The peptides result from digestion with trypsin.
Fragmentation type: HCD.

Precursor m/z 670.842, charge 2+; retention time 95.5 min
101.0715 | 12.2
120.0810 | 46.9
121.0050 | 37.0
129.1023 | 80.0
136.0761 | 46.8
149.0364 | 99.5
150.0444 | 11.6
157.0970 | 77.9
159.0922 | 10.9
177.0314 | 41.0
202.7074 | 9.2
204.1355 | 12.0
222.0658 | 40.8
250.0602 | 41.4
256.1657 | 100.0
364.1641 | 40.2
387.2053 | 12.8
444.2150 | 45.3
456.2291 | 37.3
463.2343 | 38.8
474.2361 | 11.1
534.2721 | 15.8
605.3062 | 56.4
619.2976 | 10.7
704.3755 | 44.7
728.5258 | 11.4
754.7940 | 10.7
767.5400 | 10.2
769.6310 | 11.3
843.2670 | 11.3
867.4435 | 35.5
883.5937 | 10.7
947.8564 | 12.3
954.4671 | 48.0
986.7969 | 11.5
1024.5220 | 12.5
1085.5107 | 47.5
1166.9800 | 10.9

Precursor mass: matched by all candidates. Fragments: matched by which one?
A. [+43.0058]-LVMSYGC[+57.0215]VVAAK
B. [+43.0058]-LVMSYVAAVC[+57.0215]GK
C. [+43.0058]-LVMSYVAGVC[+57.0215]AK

B, sequence [+43.0058]-LVMSYVAAVC[+57.0215]GK. A count of matched b and y ions gives 8 for A, 13 for B and 10 for C.

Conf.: 99%
Assigned peaks: 129.1023 (a1) | 136.0761 (immonium Y) | 157.0970 (b1) | 204.1355 (y2) | 256.1657 (b2) | 364.1641 (y3) | 387.2053 (b3) | 456.2291 (b4-H2O) | 463.2343 (y4) | 474.2361 (b4) | 534.2721 (y5) | 605.3062 (y6) | 619.2976 (b5-H2O) | 704.3755 (y7) | 867.4435 (y8) | 954.4671 (y9) | 1085.5107 (y10)